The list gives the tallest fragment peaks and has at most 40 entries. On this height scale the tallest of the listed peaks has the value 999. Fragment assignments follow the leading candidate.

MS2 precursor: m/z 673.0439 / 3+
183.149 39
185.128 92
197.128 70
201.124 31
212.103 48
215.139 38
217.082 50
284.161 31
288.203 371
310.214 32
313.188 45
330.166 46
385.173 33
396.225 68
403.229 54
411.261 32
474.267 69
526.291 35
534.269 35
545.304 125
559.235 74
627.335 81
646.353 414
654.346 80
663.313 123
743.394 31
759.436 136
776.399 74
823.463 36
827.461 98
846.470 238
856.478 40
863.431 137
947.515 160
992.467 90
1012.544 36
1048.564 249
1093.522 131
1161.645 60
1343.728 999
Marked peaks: 288.20 (y2 +IR), 403.23 (y3 +D), 474.27 (y4 +A), 545.30 (y5 +A), 646.35 (y6 +T), 759.44 (y7 +L), 846.47 (y8 +S), 947.52 (y9 +T), 1048.56 (y10 +T), 1161.65 (y11 +L), 185.13 (b2 +AI), 313.19 (b3 +Q), 743.39 (b7), 856.48 (b8 +L), 396.23 (b4-H2O), 197.13 (internal TI-H2O), 201.12 (internal IS), 215.14 (internal TI), 217.08 (internal SE), 330.17 (internal ISE)
Assignment: AIQTISELLTTSLTAADIR
Probability: 99%
Also possible: none
PTMs: none
Formula: C87H153N23O31
Theoretical neutral mass: 2016.1103 Da
Intensity explained: 52%
Bonds covered: 13 of 18
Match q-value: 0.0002
Source protein: Intracellular protein transport protein USO1 (USO1, P25386)
Measured neutral mass: 2016.110 Da

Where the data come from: Sampled organism(s): Saccharomyces cerevisiae. Experimental condition: material: affinity pull-down eluate. Enzyme: trypsin. Acquisition was done on Orbitrap Fusion Lumos. Fragment m/z values are singly charged equivalents where a charge could be assigned, and as recorded otherwise.